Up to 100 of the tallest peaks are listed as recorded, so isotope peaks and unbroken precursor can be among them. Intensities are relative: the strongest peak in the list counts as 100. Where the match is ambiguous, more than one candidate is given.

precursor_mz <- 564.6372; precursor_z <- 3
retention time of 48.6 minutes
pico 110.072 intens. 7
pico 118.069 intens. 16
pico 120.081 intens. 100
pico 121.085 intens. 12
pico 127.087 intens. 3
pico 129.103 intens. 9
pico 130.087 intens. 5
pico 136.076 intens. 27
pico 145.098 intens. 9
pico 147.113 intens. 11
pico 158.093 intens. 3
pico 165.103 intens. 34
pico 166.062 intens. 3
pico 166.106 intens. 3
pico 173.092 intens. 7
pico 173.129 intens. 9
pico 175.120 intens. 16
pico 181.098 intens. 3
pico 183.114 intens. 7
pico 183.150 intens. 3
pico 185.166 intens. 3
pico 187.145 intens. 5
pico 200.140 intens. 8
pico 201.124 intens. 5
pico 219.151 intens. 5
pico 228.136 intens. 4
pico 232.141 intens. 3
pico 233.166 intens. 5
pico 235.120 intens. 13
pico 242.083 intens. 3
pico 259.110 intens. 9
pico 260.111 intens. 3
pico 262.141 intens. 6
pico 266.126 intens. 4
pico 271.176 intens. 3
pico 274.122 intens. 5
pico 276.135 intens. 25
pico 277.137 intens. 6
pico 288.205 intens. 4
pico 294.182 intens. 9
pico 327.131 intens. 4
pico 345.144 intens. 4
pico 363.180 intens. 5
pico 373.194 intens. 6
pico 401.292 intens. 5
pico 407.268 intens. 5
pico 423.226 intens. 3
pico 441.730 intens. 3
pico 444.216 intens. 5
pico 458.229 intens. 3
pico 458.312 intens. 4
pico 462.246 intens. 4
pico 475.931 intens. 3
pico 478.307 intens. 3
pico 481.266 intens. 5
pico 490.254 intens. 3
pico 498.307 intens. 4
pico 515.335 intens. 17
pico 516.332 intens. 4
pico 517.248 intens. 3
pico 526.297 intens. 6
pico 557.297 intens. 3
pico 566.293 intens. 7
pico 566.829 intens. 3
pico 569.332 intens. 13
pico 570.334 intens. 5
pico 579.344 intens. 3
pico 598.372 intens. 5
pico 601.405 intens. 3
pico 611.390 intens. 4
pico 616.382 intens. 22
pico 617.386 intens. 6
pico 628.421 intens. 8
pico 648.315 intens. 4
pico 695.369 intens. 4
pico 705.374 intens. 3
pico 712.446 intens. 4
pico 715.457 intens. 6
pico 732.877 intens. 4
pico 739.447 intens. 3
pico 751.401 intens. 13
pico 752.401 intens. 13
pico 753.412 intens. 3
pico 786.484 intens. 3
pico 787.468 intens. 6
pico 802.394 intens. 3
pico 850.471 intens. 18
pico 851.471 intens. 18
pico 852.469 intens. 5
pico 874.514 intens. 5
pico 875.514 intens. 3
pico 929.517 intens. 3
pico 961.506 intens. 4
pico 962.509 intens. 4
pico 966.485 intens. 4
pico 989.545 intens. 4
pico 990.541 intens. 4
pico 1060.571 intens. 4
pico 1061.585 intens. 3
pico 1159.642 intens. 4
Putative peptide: FVQSVSEEAVGTGLIR [very likely, 85%]; else FQVSVSEEAVGTGLIR [long shot, 5%]; else FVQSVSEEAVTGGLIR [long shot, 5%]
Mods: none
Formula: C74H122N20O25
Error: +0.5 ppm
Intensity explained: 29%
Precursor neutral mass: 1690.890 Da
Assignments (first sequence): F immonium 120.081 | F immonium M+1 121.085 | y1-NH3 158.093 | y1 175.120 | a2 219.151 | AVG internal 228.136 | y2-NH3 271.176 | y2 288.205 | y3 401.292 | b4-H2O 444.216 | y4 458.312 | b4 462.246 | y11-H2O^2+ 557.297 | y11^2+ 566.293 | y6-H2O 598.372 | y6 616.382 | y6 M+1 617.386 | y7 715.457 | y8 786.484
Probable second peptide in the scan: FQVGDTALFK (2+, m/z 563.30): y1 147.113 | b2 276.135 | y2 294.182 | y3 407.268 | y4 478.307 | y7 751.401 | y8 850.471

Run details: Proteins were subjected to digestion with trypsin. The technique used to fragment the peptides was HCD.